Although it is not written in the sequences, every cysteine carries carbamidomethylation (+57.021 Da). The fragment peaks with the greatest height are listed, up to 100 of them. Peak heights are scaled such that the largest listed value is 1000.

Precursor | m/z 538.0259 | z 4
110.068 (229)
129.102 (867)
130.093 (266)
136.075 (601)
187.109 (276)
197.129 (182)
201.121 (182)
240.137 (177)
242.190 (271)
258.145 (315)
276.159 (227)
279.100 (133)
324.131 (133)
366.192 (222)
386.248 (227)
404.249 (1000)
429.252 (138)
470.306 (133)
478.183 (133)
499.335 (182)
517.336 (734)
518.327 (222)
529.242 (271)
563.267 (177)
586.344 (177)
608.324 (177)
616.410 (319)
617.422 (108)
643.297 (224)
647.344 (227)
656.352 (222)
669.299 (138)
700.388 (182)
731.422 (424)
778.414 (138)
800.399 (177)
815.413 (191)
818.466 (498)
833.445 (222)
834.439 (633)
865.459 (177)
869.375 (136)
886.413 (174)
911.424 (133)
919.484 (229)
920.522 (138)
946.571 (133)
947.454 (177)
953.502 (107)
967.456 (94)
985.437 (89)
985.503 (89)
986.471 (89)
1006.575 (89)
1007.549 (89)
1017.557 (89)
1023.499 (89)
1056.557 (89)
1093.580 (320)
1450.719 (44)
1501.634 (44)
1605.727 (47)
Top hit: YDLHNKDVASSTSDVIKEK
Reliability: 0.99
Modified residues: none
Monoisotopic mass: 2148.0699 Da
Cleavages seen: 11 of 18
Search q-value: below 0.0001
From protein: Uncharacterized protein LOC122136657 (LOC122136657, A0A9Q9ZX07)
Residues: 120-138
Taxon: Cyprinus carpio
What each peak is: 276.159 y2, 404.249 y3, 517.336 y4, 616.410 y5, 731.422 y6, 818.466 y7, 1093.580 y10, 279.100 b2, 529.242 b4, 643.297 b5, 886.413 b7, 129.102 y1-18, 258.145 y2-18, 386.248 y3-18, 499.335 y4-18, 869.375 b7-17, 967.456 b8-18, 563.267 b10-18^2+, 136.075 imm Y

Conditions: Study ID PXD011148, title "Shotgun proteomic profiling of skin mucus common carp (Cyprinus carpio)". Sample origin: Cyprinus carpio. The sample: material: skin mucus; treatment: Ichthyophthirius multifiliis exposure by cohabitation; time: 1 day post-exposure; group: exposed 1 day. Proteolysis: trypsin. Instrument | TripleTOF 5600.